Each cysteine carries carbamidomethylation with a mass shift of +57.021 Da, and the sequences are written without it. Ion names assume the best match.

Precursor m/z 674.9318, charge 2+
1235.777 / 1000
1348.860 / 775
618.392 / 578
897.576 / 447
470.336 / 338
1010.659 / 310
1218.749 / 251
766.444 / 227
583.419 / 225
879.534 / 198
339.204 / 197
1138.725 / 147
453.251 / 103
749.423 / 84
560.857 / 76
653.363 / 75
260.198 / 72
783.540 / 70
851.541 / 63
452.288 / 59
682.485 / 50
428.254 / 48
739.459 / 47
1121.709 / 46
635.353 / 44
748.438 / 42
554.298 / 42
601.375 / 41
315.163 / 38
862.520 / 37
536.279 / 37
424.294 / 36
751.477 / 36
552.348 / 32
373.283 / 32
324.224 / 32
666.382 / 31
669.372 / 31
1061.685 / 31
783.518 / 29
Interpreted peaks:
260.198: y2
373.283: y3
470.336: y4
583.419: y5
682.485: y6
783.540: y7
897.576: y8
1010.659: y9
1138.725: y10
1235.777: y11
618.392: y11++
339.204: b3
452.288: b4
766.444: b7
879.534: b8
560.857: y10-H2O++
1218.749: y11-NH3
748.438: b7-H2O
749.423: b7-NH3
424.294: a4
851.541: a8
1348.860: parent
428.254: int(INTV)
453.251: int(PQIN)
554.298: int(PQINT)
653.363: int(PQINTV)
Possible sequences:
  LPQINTVLPLLK [99%]
PTMs: none | Elemental formula: C64H113N15O16 | Precursor error: +0.1 ppm | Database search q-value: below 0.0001 | Measured neutral mass: 1347.849 Da | Order not shown by the fragments: L11-K12

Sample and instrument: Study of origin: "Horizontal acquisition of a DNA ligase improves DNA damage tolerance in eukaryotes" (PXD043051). Sample: Adineta vaga. Recorded for this sample: material: whole animal soluble protein extract. The digestion used trypsin. The instrument was timsTOF Pro.